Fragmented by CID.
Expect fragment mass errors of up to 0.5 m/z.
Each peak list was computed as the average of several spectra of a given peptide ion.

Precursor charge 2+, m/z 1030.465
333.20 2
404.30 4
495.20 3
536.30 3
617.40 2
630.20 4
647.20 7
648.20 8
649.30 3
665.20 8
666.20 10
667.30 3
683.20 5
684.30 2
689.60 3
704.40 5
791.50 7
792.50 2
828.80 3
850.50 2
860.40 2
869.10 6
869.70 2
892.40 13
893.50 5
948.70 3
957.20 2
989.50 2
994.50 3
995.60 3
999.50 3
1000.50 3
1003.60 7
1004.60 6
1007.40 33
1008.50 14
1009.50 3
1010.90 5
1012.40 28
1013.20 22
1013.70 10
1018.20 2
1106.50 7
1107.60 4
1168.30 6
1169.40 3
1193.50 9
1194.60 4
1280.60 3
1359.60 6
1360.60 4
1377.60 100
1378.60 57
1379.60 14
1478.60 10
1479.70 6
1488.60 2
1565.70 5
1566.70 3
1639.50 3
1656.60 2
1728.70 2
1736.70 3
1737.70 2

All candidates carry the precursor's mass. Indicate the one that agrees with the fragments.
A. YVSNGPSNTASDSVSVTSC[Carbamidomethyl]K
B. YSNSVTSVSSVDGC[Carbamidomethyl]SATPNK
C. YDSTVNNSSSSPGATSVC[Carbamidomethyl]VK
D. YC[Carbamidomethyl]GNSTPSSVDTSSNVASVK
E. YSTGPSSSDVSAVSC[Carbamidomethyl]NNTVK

Chosen: D (YC[Carbamidomethyl]GNSTPSSVDTSSNVASVK).

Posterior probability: 99%
Assigned peaks:
- y3, 333.20
- y4, 404.30
- y6, 617.40
- b6-H2O, 665.20
- b6-NH3, 666.20
- b6-NH3 isotope, 667.30
- b6, 683.20
- b6 isotope, 684.30
- y7, 704.40
- y9, 892.40
- y9 isotope, 893.50
- y10-H2O, 989.50
- y10, 1007.40
- y10 isotope, 1008.50
- y11, 1106.50
- y11 isotope, 1107.60
- b11, 1168.30
- b11 isotope, 1169.40
- y12, 1193.50
- y12 isotope, 1194.60
- y13, 1280.60
- y14-H2O, 1359.60
- y14, 1377.60
- y14 isotope, 1378.60
- y15, 1478.60
- y15 isotope, 1479.70
- y16, 1565.70
- y16 isotope, 1566.70
- b16-NH3, 1639.50
- b16, 1656.60
- y18, 1736.70
- y18 isotope, 1737.70